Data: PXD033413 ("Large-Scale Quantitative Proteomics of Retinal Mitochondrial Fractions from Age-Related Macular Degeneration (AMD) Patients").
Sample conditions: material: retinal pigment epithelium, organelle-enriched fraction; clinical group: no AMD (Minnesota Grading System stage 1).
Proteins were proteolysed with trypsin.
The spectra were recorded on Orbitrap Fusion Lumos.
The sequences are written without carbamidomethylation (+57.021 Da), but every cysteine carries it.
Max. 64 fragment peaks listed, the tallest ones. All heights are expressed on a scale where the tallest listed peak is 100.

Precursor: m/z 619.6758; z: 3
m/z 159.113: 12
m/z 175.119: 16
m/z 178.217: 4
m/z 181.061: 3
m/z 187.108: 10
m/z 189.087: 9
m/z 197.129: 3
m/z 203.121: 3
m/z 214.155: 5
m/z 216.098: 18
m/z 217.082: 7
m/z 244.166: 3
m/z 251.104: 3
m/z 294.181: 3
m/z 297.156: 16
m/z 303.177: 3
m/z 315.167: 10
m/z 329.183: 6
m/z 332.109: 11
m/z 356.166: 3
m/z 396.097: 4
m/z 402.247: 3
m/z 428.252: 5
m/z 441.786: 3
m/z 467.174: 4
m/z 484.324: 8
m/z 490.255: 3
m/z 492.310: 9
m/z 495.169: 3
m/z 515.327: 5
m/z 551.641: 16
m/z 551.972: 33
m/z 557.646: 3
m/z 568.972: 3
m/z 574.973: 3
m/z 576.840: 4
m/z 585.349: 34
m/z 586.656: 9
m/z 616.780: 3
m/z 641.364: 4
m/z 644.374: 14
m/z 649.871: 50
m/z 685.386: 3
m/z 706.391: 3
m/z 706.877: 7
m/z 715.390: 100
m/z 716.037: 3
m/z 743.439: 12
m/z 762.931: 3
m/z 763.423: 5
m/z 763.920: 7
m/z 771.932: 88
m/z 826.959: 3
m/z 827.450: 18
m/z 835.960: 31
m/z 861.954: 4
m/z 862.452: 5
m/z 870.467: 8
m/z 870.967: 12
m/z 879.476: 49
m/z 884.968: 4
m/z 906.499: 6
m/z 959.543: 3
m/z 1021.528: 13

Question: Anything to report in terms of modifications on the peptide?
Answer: Modifications to report: none.

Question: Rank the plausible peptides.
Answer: {"VSQLMEWTNKRPVIR": 0.99}

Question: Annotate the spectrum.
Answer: 159.113 -> a(2), 175.119 -> y(1), 187.108 -> b(2), 197.129 -> internal PV, 216.098 -> internal SQ, 297.156 -> b(3)-18, 315.167 -> b(3), 329.183 -> internal SQL, 428.252 -> b(4), 441.786 -> y(7)(2+), 484.324 -> y(4), 492.310 -> y(8)(2+), 557.646 -> y(13)(3+), 576.840 -> y(9)-17(2+), 585.349 -> y(9)(2+), 586.656 -> y(14)(3+), 649.871 -> y(10)(2+), 706.391 -> y(11)-18(2+), 706.877 -> y(11)-17(2+), 715.390 -> y(11)(2+), 762.931 -> y(12)-18(2+), 763.423 -> y(12)-17(2+), 763.920 -> y(12)-17(2+) isotope, 771.932 -> y(12)(2+), 826.959 -> y(13)-18(2+), 827.450 -> y(13)-17(2+), 835.960 -> y(13)(2+), 870.467 -> y(14)-18(2+), 870.967 -> y(14)-17(2+), 879.476 -> y(14)(2+)